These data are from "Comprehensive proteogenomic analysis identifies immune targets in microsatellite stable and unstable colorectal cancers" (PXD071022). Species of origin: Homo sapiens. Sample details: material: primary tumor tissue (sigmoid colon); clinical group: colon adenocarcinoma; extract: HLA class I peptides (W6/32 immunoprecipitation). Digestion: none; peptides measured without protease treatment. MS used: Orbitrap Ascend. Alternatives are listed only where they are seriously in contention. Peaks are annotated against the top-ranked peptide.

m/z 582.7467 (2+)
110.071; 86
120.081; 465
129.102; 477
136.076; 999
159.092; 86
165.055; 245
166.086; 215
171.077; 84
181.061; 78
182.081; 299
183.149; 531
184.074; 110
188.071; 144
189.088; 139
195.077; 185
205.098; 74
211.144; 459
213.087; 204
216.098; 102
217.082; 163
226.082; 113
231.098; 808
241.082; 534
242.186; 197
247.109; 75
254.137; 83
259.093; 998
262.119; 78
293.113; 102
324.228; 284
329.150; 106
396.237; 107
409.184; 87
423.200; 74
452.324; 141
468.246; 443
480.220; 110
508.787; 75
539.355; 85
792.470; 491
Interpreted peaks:
- y(1), 166.086
- y(2), 329.150
- b(2), 259.093
- b(2)-H2O, 241.082
- a(2), 231.098
- F immonium, 120.081
- Y immonium, 136.076
Candidate peptides:
- EENGKDYYF 85%
Modifications: none
Calculated mass: 1163.4771 Da
Mass error: +1.5 ppm
Bond coverage: 3 of 8
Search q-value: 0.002
Protein: Guanylate kinase (GUK1, Q16774)
Position in protein: 47-55
Taxon: Homo sapiens
Neutral mass: 1163.479 Da
Order taken from the database: N3-Y7